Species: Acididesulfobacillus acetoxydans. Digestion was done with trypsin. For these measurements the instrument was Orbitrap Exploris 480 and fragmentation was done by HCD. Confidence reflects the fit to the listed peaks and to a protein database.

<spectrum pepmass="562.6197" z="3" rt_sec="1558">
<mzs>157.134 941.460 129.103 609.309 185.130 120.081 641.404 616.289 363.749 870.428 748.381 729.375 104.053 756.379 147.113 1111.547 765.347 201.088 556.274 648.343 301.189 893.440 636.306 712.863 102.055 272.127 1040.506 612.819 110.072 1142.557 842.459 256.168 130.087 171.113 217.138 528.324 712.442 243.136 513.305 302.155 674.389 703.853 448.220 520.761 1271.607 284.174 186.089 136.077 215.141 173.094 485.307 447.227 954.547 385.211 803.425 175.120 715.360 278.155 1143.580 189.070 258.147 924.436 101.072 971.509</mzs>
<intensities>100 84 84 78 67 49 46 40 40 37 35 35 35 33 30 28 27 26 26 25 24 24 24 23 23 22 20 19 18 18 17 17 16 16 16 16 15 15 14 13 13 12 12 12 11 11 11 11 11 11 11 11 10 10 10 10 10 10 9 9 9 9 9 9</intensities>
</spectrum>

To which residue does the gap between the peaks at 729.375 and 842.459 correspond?
The gap is 113.084, which matches leucine or isoleucine (L/I), residue mass 113.084.

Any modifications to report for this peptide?
No, nothing to report.

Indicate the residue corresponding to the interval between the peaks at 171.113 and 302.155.
A difference of 131.042 is observed; it matches methionine (M), residue mass 131.040.

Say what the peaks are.
immonium E (102.055), immonium M (104.053), immonium H (110.072), y1-H2O (129.103), y1-NH3 (130.087), y1 (147.113), b2 (171.113), y2 (284.174), b3 (302.155), y5 (616.289), y11^2 (636.306), y6 (729.375), y7 (842.459), y8 (971.509), y10 (1142.557), b12 (1271.607)

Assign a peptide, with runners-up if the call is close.
IGMIEGNELISNMHK, probability 0.99
Likely also present: ALANFPAYMK (2+, m/z 563.29): b2 (185.130), b3 (256.168), y2 (278.155), y5 (609.309), y6 (756.379), y8 (941.460)